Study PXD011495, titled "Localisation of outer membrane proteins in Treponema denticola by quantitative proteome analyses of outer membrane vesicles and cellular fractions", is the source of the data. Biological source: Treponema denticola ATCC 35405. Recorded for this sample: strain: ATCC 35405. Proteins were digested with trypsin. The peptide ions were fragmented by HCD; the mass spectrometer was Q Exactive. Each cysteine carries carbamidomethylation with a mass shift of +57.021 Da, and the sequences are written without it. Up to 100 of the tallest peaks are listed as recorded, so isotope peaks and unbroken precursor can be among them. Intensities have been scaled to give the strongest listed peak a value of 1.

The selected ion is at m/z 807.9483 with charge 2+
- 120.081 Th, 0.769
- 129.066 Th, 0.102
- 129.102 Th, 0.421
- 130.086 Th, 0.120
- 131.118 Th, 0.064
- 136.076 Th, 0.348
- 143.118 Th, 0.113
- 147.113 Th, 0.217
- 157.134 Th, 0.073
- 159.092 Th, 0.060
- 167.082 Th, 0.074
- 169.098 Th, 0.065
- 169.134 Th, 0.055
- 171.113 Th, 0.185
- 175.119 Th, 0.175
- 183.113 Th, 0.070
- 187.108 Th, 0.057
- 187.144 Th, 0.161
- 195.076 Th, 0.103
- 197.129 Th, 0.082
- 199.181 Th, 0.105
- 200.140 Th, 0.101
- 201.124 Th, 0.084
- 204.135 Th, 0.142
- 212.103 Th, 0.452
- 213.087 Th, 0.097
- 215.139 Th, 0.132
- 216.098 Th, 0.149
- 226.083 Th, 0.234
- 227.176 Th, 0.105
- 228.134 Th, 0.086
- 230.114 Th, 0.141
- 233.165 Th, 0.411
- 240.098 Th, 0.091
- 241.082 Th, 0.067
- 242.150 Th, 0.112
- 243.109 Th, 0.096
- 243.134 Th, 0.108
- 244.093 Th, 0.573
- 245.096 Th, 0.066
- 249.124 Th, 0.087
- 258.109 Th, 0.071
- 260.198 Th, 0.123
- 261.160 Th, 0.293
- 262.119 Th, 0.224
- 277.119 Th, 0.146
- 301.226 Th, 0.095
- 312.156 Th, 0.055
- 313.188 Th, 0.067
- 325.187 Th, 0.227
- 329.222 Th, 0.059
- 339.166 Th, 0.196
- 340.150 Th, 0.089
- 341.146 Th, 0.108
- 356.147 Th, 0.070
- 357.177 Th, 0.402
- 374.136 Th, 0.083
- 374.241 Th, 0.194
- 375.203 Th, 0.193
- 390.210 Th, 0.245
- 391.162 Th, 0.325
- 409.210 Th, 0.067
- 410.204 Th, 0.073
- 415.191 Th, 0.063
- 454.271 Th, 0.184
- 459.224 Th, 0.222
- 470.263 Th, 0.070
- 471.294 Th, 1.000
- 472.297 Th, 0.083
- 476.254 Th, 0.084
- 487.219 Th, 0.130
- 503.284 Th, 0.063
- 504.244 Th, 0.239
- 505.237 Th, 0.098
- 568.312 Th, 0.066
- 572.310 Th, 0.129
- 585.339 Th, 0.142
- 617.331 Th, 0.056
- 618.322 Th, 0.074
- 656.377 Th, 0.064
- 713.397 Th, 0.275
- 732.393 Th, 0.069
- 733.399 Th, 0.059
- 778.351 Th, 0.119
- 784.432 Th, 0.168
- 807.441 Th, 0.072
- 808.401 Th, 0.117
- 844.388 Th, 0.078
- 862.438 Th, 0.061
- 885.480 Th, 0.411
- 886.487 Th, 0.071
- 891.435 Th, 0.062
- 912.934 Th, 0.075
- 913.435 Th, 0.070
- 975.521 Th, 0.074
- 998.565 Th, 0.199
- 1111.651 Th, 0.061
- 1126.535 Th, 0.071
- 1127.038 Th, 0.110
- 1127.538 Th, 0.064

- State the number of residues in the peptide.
  Peptide length = 15 residues.

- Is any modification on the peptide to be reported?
  The answer is no.

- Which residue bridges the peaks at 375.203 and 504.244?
  Gap: 129.041 | Match: glutamate (E) | Residue mass: 129.043

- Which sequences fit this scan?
  LFNELITAGANPNLK
ID confidence: very strong

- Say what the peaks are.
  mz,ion
471.29,y4
120.08,imm F
212.10,internal TAG-H2O
129.10,y1-H2O
233.17,a2
885.48,y9
357.18,internal NEL
391.16,internal FNE
261.16,b2
713.40,y7
504.24,b4
325.19,internal PNL
147.11,y1
998.57,y10
339.17,internal NEL-H2O
374.24,y3
375.20,b3
454.27,y4-NH3
784.43,y8
585.34,y5
230.11,internal TAG
487.22,b4-NH3
260.20,y2
130.09,y1-NH3
243.11,internal GAN
476.25,a4
472.30,y4 isotope
886.49,y9 isotope
470.26,internal NELI
568.31,y5-NH3
656.38,y6
1111.65,y11
617.33,b5

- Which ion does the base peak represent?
  m/z 471.294 represents y4, namely the last 4 residues (PNLK), charge 1+.

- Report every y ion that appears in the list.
  y1, y2, y3, y4, y5, y6, y7, y8, y9, y10 and y11.